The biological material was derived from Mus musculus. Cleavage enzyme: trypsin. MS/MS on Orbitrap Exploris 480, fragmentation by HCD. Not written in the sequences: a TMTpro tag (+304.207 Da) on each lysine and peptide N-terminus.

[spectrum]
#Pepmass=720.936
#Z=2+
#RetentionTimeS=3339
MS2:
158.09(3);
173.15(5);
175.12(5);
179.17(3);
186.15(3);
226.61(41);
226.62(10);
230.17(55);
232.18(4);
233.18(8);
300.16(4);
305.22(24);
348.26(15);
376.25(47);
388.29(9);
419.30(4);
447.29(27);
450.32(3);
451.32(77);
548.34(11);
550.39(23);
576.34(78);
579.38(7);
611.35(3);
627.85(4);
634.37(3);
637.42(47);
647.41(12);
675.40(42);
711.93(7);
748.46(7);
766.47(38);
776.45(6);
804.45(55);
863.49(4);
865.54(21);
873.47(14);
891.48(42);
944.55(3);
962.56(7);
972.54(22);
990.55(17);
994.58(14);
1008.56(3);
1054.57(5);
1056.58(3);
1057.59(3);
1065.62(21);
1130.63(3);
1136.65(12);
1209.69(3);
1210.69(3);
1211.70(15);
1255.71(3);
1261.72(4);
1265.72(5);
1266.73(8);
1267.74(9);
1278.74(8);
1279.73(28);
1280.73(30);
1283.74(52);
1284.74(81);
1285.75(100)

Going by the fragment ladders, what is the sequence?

Taking the precursor at m/z 720.936 with its charge of 2+, we get a neutral mass of 1439.857 Da.

Take water plus a proton (19.018) as the start and read the y series from the C-terminus:
y1 451.32: +432.30 = K(+304.21)
y2 550.39: +99.07 = V
y3 637.42: +87.03 = S
y4 766.47: +129.05 = E
y5 865.54: +99.07 = V
y6 994.58: +129.04 = E
y7 1065.62: +71.04 = A
Spacing between the final y ion and MH+: 375.24 = A with the terminal +304.21

b ions read from the N-terminal end; the starting point is a proton (1.007):
b1 376.25: +375.24 = A with the terminal +304.21
b2 447.29: +71.04 = A
b3 576.34: +129.05 = E
b4 675.40: +99.06 = V
b5 804.45: +129.05 = E
b6 891.48: +87.03 = S
b7 990.55: +99.07 = V
MH+ - H2O - last b ion: 432.30 = K(+304.21)

Matched to AAEVESVK, 1439.848 Da calc.

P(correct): 0.99
Matched peaks:
  300.16 int(AEV)
  305.22 cleaved tag
  348.26 a1+
  376.25 b1+
  419.30 a2+
  447.29 b2+
  451.32 y1+
  548.34 a3+
  550.39 y2+
  576.34 b3+
  637.42 y3+
  647.41 a4+
  675.40 b4+
  711.93 prec-H2O++
  748.46 y4-H2O+
  766.47 y4+
  776.45 a5+
  804.45 b5+
  863.49 a6+
  865.54 y5+
  873.47 b6-H2O+
  891.48 b6+
  962.56 a7+
  972.54 b7-H2O+
  990.55 b7+
  994.58 y6+
  1065.62 y7+